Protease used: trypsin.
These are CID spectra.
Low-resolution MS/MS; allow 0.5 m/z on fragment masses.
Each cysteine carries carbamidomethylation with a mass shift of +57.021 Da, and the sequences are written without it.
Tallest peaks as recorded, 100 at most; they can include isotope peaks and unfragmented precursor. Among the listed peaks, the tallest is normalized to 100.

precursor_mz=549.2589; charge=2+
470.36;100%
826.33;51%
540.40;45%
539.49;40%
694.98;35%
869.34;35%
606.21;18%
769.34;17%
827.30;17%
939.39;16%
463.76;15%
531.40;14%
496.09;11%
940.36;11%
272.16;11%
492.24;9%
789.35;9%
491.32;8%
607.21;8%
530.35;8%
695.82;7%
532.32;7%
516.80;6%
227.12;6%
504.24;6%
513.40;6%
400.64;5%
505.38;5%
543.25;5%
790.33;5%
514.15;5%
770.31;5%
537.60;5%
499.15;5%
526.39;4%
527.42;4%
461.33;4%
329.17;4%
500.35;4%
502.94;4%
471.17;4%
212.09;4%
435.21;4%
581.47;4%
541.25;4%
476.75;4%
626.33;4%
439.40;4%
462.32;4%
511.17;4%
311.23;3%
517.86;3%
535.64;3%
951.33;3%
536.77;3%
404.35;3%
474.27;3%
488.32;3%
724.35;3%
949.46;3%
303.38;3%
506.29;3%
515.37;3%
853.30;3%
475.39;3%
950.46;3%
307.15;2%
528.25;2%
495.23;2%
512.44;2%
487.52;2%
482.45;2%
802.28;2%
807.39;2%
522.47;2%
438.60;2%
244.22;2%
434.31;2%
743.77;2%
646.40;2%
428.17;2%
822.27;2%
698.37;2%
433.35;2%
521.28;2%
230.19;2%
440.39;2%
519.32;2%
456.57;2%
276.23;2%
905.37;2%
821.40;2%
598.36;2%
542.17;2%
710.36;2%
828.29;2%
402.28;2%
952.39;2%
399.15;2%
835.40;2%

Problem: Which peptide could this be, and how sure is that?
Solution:
  SALGYDSQEK | 0.99

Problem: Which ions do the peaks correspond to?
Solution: 470.36 is y(8)++; 826.33 is y(7); 540.40 is precursor-H2O++; 606.21 is y(5); 769.34 is y(6); 827.30 is y(7) isotope; 939.39 is y(8); 940.36 is y(8) isotope; 272.16 is b(3); 492.24 is b(5); 491.32 is y(4); 770.31 is y(6) isotope; 329.17 is b(4); 311.23 is b(4)-H2O; 951.33 is b(9); 244.22 is a(3); 822.27 is b(8); 952.39 is b(9) isotope

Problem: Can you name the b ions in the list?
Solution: b3, b4, b5, b8 and b9.

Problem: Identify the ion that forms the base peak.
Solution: At m/z 470.36: y(8)++, corresponding to the last 8 residues (LGYDSQEK), charge 2+.

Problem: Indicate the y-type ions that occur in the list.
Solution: y4, y5, y6, y7 and y8.

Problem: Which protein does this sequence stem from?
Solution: Src substrate cortactin (CGI_10012019, K1Q3N8), residues 431 to 440; it is shared, with other genes numbering 2.